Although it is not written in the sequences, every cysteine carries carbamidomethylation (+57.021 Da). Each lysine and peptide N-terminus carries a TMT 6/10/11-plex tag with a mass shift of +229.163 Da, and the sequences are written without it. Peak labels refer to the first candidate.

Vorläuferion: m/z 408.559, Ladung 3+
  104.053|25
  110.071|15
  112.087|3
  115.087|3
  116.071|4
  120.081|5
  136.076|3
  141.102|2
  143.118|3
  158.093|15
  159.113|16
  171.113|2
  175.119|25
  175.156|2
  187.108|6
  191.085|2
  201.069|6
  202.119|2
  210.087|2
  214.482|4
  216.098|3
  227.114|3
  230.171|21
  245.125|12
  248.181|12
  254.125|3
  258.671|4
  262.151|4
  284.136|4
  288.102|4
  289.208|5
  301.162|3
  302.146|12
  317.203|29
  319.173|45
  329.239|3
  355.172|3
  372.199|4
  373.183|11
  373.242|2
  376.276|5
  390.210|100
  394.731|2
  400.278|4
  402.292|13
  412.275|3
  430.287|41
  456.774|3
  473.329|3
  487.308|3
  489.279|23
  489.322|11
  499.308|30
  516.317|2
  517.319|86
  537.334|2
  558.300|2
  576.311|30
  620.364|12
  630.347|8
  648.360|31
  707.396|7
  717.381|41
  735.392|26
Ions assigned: 175.119 y1; 262.151 y2; 319.173 y3; 390.210 y4; 489.279 y5; 576.311 y6; 317.203 b1; 430.287 b2; 517.319 b3; 648.360 b4; 735.392 b5; 158.093 y1-NH3; 245.125 y2-NH3; 301.162 y3-H2O; 302.146 y3-NH3; 372.199 y4-H2O; 373.183 y4-NH3; 558.300 y6-H2O; 412.275 b2-H2O; 499.308 b3-H2O; 630.347 b4-H2O; 717.381 b5-H2O; 289.208 a1; 402.292 a2; 489.322 a3; 620.364 a4; 707.396 a5; 143.118 internal-VA-CO; 159.113 internal-SV-CO; 171.113 internal-VA; 187.108 internal-SV; 216.098 internal-AGS; 104.053 immonium M; 112.087 immonium R-NH3; 230.171 intact tag
Proposed peptide: SISMSVAGSR (prob. 0.99)
Modified residues: only the fixed ones
Formula: C47[13C]4H91N14[15N]O17S
Cleavages seen: 9 of 9
Measured neutral mass: 1222.655 Da
Residues the ladder does not order: none

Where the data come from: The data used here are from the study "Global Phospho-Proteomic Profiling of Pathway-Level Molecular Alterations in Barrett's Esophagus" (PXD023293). Organism: Homo sapiens. Pilot study mapping proteome and phosphoproteome changes in Barrett's esophagus lesions versus paired adjacent normal squamous tissue and biopsies from non-Barrett's patients. Two cohorts of ten biopsies each (discovery, deeply fractionated; validation, shallow) were TMT-multiplexed, with phosphopeptide enrichment. Recorded for this sample: material: esophageal biopsy; multiplexed: Barrett's esophagus, paired adjacent normal and non-Barrett's control biopsies. The digestion used trypsin. Measured on Q Exactive HF-X. Fragment m/z values are singly charged equivalents where a charge could be assigned, and as recorded otherwise.